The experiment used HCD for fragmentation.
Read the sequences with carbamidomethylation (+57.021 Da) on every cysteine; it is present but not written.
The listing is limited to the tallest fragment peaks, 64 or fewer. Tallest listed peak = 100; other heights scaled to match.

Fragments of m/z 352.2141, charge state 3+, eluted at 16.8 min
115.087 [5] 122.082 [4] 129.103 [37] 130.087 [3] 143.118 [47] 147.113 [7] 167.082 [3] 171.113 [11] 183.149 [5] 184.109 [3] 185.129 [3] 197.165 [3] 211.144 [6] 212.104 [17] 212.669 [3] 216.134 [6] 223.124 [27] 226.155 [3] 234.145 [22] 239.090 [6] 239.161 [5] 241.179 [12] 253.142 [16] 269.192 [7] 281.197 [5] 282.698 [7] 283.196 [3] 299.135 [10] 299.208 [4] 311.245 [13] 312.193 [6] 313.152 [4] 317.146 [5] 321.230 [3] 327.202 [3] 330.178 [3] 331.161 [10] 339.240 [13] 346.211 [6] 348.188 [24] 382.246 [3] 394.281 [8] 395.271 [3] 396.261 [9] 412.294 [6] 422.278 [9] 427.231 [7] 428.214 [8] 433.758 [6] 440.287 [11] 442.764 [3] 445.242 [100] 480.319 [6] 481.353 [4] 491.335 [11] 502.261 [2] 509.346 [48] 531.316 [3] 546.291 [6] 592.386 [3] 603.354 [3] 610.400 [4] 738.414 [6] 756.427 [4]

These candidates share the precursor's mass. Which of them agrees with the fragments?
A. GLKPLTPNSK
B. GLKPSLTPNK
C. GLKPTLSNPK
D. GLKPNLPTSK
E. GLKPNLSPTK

A, GLKPLTPNSK.

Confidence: 99%
Ion assignments: 129.103 -> y1-H2O, 130.087 -> y1-NH3, 143.118 -> a2, 147.113 -> y1, 171.113 -> b2, 183.149 -> internal PL-CO, 184.109 -> internal PN-CO, 211.144 -> internal PL, 212.104 -> internal PN, 216.134 -> y2-H2O, 223.124 -> y4 2+, 226.155 -> internal KP, 234.145 -> y2, 281.197 -> b3-H2O, 299.135 -> internal PNS, 299.208 -> b3, 312.193 -> internal PLT, 313.152 -> internal TPN, 330.178 -> y3-H2O, 331.161 -> y3-NH3, 339.240 -> internal LKP, 346.211 -> p-H2O 3+, 348.188 -> y3, 396.261 -> b4, 427.231 -> y4-H2O, 428.214 -> y4-NH3, 433.758 -> y8-H2O 2+, 440.287 -> internal KPLT, 442.764 -> y8 2+, 445.242 -> y4, 481.353 -> a5, 491.335 -> b5-H2O, 509.346 -> b5, 546.291 -> y5, 592.386 -> b6-H2O, 610.400 -> b6, 738.414 -> y7-H2O, 756.427 -> y7